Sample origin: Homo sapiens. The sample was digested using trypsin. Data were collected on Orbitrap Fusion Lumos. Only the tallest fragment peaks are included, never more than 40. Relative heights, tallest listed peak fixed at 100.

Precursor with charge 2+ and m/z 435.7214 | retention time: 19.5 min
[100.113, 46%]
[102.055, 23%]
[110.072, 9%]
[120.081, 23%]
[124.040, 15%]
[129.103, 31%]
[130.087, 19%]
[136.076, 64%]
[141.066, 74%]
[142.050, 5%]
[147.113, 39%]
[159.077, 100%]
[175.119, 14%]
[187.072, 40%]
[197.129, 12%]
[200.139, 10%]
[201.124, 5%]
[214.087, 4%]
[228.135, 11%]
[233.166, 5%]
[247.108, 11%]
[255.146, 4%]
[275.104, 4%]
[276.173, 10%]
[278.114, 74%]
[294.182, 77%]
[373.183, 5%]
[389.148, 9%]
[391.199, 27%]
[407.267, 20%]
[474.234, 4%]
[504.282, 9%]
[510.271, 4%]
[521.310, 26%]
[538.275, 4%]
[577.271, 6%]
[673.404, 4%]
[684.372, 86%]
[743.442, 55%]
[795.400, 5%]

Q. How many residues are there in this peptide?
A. The peptide has 7 residues.

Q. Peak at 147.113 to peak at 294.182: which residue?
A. The match is phenylalanine (F): gap 147.069, residue mass 147.068.

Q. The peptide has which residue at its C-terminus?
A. Lysine, K.

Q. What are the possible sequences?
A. GEYNIFK
Conf.: 0.99

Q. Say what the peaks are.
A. 147.11 y1 | 294.18 y2 | 407.27 y3 | 521.31 y4 | 684.37 y5 | 187.07 b2 | 129.10 y1-H2O | 130.09 y1-NH3 | 276.17 y2-H2O | 504.28 y4-NH3 | 795.40 y6-H2O | 159.08 a2 | 200.14 internal NI-CO | 228.14 internal NI | 278.11 internal YN | 391.20 internal YNI | 102.06 imm(E) | 120.08 imm(F) | 136.08 imm(Y)

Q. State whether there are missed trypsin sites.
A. None were missed.

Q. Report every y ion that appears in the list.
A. y1, y2, y3, y4 and y5.

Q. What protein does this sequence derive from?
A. Golgi-associated RAB2 interactor protein 3 (GARIN3, Q8TC56), residues 36 to 42.

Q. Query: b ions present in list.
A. b2.